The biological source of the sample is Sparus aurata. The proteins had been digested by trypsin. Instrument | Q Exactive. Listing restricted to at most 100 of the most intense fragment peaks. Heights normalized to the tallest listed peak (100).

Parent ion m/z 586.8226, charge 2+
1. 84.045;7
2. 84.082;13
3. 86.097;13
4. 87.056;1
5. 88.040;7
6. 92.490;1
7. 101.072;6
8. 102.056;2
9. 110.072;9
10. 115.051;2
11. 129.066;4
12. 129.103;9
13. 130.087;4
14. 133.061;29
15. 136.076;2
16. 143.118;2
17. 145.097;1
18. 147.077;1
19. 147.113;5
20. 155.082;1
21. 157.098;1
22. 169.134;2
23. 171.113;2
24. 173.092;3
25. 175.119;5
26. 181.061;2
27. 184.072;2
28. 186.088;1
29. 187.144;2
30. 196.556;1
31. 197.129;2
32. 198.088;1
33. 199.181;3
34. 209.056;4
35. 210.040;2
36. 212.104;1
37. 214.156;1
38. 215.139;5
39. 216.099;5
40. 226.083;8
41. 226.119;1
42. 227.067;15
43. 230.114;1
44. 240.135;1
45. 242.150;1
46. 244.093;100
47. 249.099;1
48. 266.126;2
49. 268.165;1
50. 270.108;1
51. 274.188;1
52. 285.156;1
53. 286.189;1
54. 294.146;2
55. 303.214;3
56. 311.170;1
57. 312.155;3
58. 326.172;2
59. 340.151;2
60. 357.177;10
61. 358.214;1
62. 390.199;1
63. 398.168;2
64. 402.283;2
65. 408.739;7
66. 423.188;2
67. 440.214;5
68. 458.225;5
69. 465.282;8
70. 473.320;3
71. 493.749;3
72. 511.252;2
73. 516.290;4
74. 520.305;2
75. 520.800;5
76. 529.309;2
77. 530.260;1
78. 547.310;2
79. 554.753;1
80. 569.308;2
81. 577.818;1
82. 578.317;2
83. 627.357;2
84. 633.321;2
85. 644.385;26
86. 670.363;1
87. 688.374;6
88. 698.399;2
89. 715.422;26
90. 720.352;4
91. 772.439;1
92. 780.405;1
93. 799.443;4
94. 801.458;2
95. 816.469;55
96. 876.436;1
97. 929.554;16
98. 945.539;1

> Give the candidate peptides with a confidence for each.
DQITAGNAVRK (confidence 99%)

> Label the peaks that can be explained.
84.05: Imm-Q-NH3
84.08: Imm-K-NH3
86.10: Imm-L/I
87.06: Imm-N
88.04: a1
101.07: Imm-Q
129.07: int AG
129.10: y1-H2O
130.09: y1-NH3
143.12: int AV-CO
145.10: int TA-CO
147.11: y1
155.08: int TA-H2O
171.11: int AV
173.09: int TA
186.09: int NA
187.14: int IT-CO
197.13: int IT-H2O
212.10: int TAG-H2O
214.16: int QI-CO
215.14: int IT
216.10: a2
226.08: b2-H2O
227.07: b2-NH3
230.11: int TAG
242.15: int QI
244.09: b2
285.16: int NAV
286.19: y2-NH3
303.21: y2
340.15: b3-NH3
357.18: b3
358.21: y7^2+
402.28: y3
408.74: y8^2+
440.21: b4-H2O
458.23: b4
465.28: y9^2+
473.32: y4
511.25: b5-H2O
520.31: y10-H2O^2+
520.80: y10-NH3^2+
529.31: y10^2+
577.82: prec-H2O^2+
627.36: y6-NH3
644.39: y6
698.40: y7-NH3
715.42: y7
799.44: y8-NH3
816.47: y8
929.55: y9

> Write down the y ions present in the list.
y1, y2, y3, y4, y6, y7, y8, y9 and y10.